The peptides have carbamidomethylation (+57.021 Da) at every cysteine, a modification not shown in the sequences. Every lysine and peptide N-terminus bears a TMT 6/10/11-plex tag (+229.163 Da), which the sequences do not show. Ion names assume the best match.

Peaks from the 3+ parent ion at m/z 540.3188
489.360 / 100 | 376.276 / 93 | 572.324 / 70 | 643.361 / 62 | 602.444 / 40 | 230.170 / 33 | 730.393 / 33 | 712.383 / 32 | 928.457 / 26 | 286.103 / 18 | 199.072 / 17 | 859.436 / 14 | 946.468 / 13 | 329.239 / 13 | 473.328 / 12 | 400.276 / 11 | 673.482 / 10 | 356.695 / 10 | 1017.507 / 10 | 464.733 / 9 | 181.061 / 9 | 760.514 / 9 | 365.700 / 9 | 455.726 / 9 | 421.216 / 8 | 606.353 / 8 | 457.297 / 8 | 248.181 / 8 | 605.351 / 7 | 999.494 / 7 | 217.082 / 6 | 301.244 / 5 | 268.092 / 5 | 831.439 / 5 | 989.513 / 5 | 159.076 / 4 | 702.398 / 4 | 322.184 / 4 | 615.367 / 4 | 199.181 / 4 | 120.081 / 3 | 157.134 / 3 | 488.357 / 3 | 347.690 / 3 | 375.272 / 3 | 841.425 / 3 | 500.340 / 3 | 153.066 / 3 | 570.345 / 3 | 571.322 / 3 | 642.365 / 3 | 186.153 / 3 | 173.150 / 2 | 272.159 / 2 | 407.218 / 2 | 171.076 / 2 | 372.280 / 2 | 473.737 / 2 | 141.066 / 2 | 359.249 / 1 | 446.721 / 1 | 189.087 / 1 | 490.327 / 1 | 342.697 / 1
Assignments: y1 (376.276), y2 (489.360), y3 (602.444), y4 (673.482), y5 (760.514), b1 (329.239), b2 (400.276), b3 (457.297), b4 (572.324), b5 (643.361), b6 (730.393), b7 (859.436), b8 (946.468), b9 (1017.507), y1-NH3 (359.249), b6-H2O (712.383), b7-H2O (841.425), b8-H2O (928.457), b9-H2O (999.494), a1 (301.244), a2 (372.280), a5 (615.367), a6 (702.398), a7 (831.439), a9 (989.513), AS-H2O internal (141.066), AS internal (159.076), SE-CO internal (189.087), SE-H2O internal (199.072), SE internal (217.082), SAL internal (272.159), tag ion (230.170)
Sequence: VAGDASESALLK
Confidence: confident, 99%
Calculated monoisotopic mass: 1617.9343 Da; Explained intensity: 80%; Cleavages seen: 11 of 11; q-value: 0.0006; Termini: one end was not made by the enzyme; Order not shown by the fragments: none

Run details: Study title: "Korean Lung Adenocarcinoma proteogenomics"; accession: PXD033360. Derived from Homo sapiens. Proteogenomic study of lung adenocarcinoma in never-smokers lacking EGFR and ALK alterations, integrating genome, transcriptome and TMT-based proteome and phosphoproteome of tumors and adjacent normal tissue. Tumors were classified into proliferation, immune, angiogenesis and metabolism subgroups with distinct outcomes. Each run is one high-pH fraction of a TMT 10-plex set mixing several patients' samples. Recorded for this sample: material: lung tissue; clinical group: never-smoker lung adenocarcinoma without EGFR or ALK alteration; extract: tryptic peptides, high-pH reversed-phase fraction, global proteome; fraction: 10. Proteolysis: trypsin. Instrument: Q Exactive; fragmentation: HCD.